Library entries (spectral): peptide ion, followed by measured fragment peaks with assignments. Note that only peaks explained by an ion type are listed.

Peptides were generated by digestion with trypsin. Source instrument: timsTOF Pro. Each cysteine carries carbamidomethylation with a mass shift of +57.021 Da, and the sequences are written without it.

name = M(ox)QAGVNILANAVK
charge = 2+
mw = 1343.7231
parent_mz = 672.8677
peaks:
- 259.077 6 b2-NH3
- 340.160 11 b4-CH4SO
- 384.223 7 internal GVNI
- 431.258 14 y4
- 502.289 14 y5
- 598.358 11 y6-NH3
- 600.242 6 b6-NH3
- 615.377 26 y6
- 664.349 13 precursor-NH3(2+)
- 666.355 11 b7-CH4SO
- 702.359 19 a7
- 728.461 21 y7
- 730.352 9 b7
- 842.494 77 y8
- 998.597 59 y10
- 1069.633 100 y11
- 1197.684 27 y12
Est. probability: 0.99

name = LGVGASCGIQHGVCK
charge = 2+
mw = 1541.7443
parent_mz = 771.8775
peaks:
- 307.144 14 y2
- 573.263 6 y10(2+)
- 600.284 11 y5
- 728.345 22 y6
- 787.404 8 a9
- 815.405 12 b9
- 898.444 27 y8
- 925.451 6 b10-H2O
- 1058.475 47 y9
- 1080.497 5 b11
- 1081.500 5 b11 M+1
- 1145.509 13 y10
- 1236.607 30 b13
- 1255.553 5 y12-H2O
- 1273.580 100 y12
- 1354.622 10 y13-H2O
- 1429.669 24 y14
Est. probability: 0.99

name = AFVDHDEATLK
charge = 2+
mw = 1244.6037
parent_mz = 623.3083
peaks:
- 407.210 6 y7(2+)
- 417.161 10 internal DEAT
- 432.278 8 y4
- 433.211 12 b4
- 455.717 10 y8-H2O(2+)
- 497.163 14 internal DHDE
- 514.254 44 y9(2+)
- 543.311 15 y5-H2O
- 614.292 21 precursor-H2O(2+)
- 676.344 6 y6
- 685.289 19 b6
- 813.409 47 y7
- 885.369 36 b8
- 928.435 81 y8
- 968.392 43 b9-H2O
- 986.422 44 b9
- 1009.494 14 y9-H2O
- 1027.502 62 y9
- 1081.485 16 b10-H2O
- 1099.508 22 b10
- 1174.584 100 y10
Est. probability: 0.99